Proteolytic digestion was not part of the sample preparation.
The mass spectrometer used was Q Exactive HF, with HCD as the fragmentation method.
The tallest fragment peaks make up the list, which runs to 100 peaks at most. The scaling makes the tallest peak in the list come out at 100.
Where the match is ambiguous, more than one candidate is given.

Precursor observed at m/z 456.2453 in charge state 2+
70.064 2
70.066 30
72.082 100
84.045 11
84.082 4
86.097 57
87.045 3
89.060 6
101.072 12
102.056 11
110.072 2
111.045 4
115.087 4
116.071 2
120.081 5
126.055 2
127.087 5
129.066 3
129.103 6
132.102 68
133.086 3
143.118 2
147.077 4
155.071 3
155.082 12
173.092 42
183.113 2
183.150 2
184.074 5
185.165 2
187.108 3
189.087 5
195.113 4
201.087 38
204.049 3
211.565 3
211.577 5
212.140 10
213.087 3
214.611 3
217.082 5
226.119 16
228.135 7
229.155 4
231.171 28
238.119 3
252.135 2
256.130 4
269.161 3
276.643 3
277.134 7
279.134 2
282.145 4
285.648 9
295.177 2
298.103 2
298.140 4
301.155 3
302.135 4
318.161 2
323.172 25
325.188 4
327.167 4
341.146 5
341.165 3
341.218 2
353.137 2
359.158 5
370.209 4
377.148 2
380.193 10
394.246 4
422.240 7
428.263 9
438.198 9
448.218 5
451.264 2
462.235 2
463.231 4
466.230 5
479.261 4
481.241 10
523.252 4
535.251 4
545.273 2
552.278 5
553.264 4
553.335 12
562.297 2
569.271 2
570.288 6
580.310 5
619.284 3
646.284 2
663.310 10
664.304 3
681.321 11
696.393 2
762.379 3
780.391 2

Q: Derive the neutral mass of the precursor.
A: Multiplying (m/z − 1.00728) by 2 gives a neutral mass of 910.476 Da.

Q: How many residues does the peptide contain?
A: Peptide length = 9 residues.

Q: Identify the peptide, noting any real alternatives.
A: AETGPPQVL (near certain, 99%)

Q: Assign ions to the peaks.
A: 70.066 = P immonium; 72.082 = V immonium; 84.045 = E-H2O immonium; 86.097 = L/I immonium; 101.072 = Q immonium; 102.056 = E immonium; 127.087 = int. GP-CO; 132.102 = y1; 155.082 = int. GP; 173.092 = a2; 195.113 = int. PP; 201.087 = b2; 226.119 = int. PQ; 228.135 = int. QV; 231.171 = y2; 238.119 = int. TGP-H2O; 252.135 = int. GPP; 256.130 = int. TGP; 302.135 = b3; 323.172 = int. PPQ; 325.188 = int. PQV; 341.146 = b4-H2O; 341.218 = y3-H2O; 359.158 = b4; 380.193 = int. GPPQ; 422.240 = int. PPQV; 438.198 = b5-H2O; 535.251 = b6-H2O; 553.264 = b6; 553.335 = y5; 663.310 = b7-H2O; 681.321 = b7; 762.379 = b8-H2O; 780.391 = b8

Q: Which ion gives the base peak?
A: That's V immonium at m/z 72.082, in other words the immonium ion of valine.

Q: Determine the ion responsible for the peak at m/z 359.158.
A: The peak at m/z 359.158 is b4: the first 4 residues (AETG), charge 1+.

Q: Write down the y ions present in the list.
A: y1, y2 and y5.